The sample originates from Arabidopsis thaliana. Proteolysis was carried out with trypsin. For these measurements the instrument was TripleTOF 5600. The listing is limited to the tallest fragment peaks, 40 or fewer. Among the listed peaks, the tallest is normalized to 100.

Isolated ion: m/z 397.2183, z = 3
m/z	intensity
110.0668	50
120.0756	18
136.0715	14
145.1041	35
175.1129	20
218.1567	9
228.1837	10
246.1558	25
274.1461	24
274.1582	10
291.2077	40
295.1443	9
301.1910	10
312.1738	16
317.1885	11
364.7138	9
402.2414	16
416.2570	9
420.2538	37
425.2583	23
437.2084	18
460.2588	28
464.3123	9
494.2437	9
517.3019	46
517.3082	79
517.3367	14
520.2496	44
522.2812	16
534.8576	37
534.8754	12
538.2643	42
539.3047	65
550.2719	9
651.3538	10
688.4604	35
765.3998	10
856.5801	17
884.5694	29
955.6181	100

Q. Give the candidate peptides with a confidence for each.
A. (itraq4)-EYTINLHR
Estimated probability: 0.99
Lower-ranked matches: -

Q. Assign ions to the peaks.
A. {"a1": 246.1558, "y2": 312.1738, "y3": 425.2583, "b2": 437.2084, "b3-18": 520.2496, "y4-17": 522.2812, "b3": 538.2643, "y4": 539.3047, "b4": 651.3538, "b5": 765.3998}